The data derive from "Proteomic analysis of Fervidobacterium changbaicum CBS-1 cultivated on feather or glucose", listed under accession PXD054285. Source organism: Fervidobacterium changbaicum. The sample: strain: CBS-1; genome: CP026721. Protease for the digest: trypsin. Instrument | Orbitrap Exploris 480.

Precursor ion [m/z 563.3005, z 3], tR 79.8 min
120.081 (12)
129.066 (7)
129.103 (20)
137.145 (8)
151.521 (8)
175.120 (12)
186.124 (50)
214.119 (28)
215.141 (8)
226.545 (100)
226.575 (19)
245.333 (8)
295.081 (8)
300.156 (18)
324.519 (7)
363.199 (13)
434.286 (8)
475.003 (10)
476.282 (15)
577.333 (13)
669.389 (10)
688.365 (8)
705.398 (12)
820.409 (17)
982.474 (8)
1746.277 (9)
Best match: NVIGELELDQTLTSR
How sure: 0.99
Runners-up: none
Calculated monoisotopic mass: 1686.8788 Da; Mass error: +0.5 ppm; Share of listed intensity explained: 43%; Bonds covered: 7 of 14; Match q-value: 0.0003; Source protein: SPFH/Band 7/PHB domain protein (CBS1_01290, A0ABX5QPZ8); Protein's organism: Fervidobacterium changbaicum; Neutral mass: 1686.880 Da; Residues the ladder does not order: N1-V2, I3-L8, T13-S14
Peak labels: 175.120 -> y1, 186.124 -> a2, 214.119 -> b2, 300.156 -> int. IGE, 363.199 -> y3, 476.282 -> y4, 577.333 -> y5, 688.365 -> y6-NH3, 705.398 -> y6, 820.409 -> y7